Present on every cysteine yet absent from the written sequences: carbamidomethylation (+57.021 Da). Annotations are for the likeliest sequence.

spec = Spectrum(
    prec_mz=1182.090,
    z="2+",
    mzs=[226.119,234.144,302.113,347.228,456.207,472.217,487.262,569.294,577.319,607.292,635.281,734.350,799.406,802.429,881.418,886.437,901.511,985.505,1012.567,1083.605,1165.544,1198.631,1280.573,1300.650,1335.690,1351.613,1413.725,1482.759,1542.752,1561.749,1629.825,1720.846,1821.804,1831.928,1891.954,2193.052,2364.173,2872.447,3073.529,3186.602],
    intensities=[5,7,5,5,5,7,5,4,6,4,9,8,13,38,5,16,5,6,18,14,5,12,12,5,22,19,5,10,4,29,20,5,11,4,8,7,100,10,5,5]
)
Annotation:
* 234.144 = y2
* 347.228 = y3
* 577.319 = y5
* 802.429 = y7
* 1012.567 = y9
* 1083.605 = y10
* 1198.631 = y11
* 1335.690 = y12
* 1482.759 = y13
* 1629.825 = y14
* 1891.954 = y16
* 2193.052 = y18
* 472.217 = b4
* 635.281 = b5
* 734.350 = b6
* 881.418 = b7
* 1165.544 = b9
* 1280.573 = b10
* 1351.613 = b11
* 1561.749 = b13
* 226.119 = internal-PQ
* 302.113 = internal-WD
* 456.207 = internal-PQTE
* 569.294 = internal-PQTEI
Candidate peptides:
- AVWDYVFFHDAPLPQTEISK | firm
Modified residues: none
Calculated mass: 2362.1634 Da
Matched intensity: 58%
Backbone bonds with an ion: 13 of 19
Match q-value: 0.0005
Taxon: Nematostella vectensis
Measured neutral mass: 2362.165 Da
Order not shown by the fragments: A1-V2, W3-D4, P12-L13, P14-Q15, T16-E17, S19-K20

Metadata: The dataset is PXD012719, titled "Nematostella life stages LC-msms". The sample under study is from Nematostella vectensis. The digest was prepared with trypsin. The mass spectrometer used for acquisition was Q Exactive. Fragment peaks have been charge-reduced to 1+ wherever their charge could be determined.